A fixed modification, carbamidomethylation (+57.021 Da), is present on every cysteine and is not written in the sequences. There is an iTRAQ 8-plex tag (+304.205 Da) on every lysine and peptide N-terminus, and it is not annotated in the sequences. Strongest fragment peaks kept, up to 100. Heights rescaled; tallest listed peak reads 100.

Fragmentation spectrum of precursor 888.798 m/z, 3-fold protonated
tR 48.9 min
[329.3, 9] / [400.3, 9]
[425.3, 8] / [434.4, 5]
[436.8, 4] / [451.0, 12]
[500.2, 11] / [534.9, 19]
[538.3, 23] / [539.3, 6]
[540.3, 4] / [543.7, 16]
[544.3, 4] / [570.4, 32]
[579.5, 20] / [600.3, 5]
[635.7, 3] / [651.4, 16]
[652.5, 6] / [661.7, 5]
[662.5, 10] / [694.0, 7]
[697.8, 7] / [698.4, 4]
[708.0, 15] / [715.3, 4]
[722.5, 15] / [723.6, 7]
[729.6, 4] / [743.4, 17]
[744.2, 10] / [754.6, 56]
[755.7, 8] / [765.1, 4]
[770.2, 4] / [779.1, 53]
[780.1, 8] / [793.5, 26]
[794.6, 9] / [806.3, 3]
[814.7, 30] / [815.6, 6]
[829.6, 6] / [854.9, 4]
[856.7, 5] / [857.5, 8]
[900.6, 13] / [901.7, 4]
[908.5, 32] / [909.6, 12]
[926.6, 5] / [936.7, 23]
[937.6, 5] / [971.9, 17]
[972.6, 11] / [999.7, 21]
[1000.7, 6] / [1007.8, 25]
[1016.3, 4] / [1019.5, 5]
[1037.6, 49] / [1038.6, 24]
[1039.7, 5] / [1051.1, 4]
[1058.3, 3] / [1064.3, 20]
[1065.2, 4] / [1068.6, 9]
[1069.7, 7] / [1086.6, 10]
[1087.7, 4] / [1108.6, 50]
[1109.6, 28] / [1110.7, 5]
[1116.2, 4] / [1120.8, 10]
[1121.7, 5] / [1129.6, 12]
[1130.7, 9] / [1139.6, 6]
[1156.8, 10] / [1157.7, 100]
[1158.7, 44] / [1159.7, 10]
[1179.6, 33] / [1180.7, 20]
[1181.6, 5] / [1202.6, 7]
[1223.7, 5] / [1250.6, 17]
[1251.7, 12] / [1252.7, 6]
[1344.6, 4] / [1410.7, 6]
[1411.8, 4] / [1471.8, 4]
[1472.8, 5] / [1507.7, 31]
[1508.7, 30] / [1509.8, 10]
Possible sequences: {"ERPAAAVSAPCAAAEDAAILYSR": "99%"}
Bond coverage: 17 of 22; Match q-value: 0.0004; Precursor neutral mass: 2663.372 Da; Residues the ladder does not order: R2-A5, Y21-R23
Peak labels: 425.3 y3, 538.3 y4, 651.4 y5, 722.5 y6, 793.5 y7, 908.5 y8, 1037.6 y9, 1108.6 y10, 1179.6 y11, 1250.6 y12, 1410.7 y13, 1507.7 y14, 754.6 y14++, 1116.2 y22++, 434.4 b1, 829.6 b5, 900.6 b6, 451.0 b6++, 999.7 b7, 500.2 b7++, 1086.6 b8, 1157.7 b9, 579.5 b9++, 708.0 b11++, 743.4 b12++, 779.1 b13++, 814.7 b14++, 936.7 b16++, 971.9 b17++, 1007.8 b18++, 1064.3 b19++, 1120.8 b20++, 1019.5 y9-H2O, 1068.6 b8-H2O, 1139.6 b9-H2O, 1129.6 a9, 539.3 y4 isotope, 652.5 y5 isotope, 723.6 y6 isotope, 794.6 y7 isotope, 901.7 b6 isotope, 909.6 y8 isotope, 1000.7 b7 isotope, 1038.6 y9 isotope, 1069.7 b8-H2O isotope, 1087.7 b8 isotope, 1109.6 y10 isotope, 1158.7 b9 isotope, 1180.7 y11 isotope, 1251.7 y12 isotope, 1411.8 y13 isotope, 1508.7 y14 isotope

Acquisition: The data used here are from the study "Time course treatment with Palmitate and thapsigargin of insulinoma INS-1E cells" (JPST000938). Biological source: Rattus rattus. Recorded for this sample: material: INS-1E insulinoma cells; strain: INS-1E. Cleavage enzyme: trypsin. Fragmentation: CID; instrument: LTQ Orbitrap Velos. Low-resolution MS/MS; allow 0.5 m/z on fragment masses.